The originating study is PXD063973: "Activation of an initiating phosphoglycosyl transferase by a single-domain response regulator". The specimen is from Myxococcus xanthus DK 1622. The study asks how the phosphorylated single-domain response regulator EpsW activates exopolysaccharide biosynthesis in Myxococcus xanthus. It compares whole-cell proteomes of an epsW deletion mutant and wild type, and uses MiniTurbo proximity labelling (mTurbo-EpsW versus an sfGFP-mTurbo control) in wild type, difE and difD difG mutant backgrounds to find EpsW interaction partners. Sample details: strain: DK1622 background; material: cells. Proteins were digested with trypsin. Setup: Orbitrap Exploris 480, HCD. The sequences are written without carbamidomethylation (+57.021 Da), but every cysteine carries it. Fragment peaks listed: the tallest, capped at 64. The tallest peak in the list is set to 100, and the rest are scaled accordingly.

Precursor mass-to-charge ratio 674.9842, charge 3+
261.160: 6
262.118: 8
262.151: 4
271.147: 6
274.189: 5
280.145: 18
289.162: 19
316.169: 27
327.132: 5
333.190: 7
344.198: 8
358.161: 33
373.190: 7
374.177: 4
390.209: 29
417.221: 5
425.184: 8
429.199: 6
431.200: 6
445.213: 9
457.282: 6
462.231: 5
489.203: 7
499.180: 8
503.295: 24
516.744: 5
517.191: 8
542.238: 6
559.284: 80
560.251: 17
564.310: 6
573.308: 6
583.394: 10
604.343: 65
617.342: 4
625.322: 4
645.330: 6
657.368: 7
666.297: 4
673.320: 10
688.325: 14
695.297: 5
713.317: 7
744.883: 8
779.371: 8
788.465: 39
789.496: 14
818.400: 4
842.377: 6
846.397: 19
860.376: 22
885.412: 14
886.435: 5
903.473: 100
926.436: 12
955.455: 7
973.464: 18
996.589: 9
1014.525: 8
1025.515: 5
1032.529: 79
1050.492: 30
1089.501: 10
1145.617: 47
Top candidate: GSGEGEPVFLFGGTEPEASR
Match confidence: confident
Mods: none
Calculated monoisotopic mass: 2021.9330 Da
Precursor error: -1.1 ppm
Explained intensity: 32%
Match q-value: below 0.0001
Protein match: Polyketide synthase type I (MXAN_4300, Q1D4E8)
Position in protein: 555-574
Protein's organism: Myxococcus xanthus
Measured neutral mass: 2021.931 Da
Peak labels:
* 559.284 = y5
* 1050.492 = y10
* 860.376 = b9
* 846.397 = y8
* 280.145 = y5^2
* 973.464 = b10
* 885.412 = y9-H2O
* 688.325 = y6
* 445.213 = y4-NH3
* 262.118 = internal FGG
* 344.198 = internal PVF
* 499.180 = b6-H2O
* 744.883 = y14-H2O^2
* 517.191 = b6
* 713.317 = b8
* 955.455 = b10-H2O
* 333.190 = y3
* 842.377 = b9-H2O
* 457.282 = internal PVFL
* 695.297 = b8-H2O
* 516.744 = y10-H2O^2
* 462.231 = y4
* 818.400 = y15^2
* 262.151 = y2
Probably mixed in: AMLEDIATLTGGR (2+, m/z 674.35): y3 289.162, b3 316.169, y4 390.209, y5 503.295, y6 604.343, b6 673.320, y8 788.465, y10 1032.529, y11 1145.617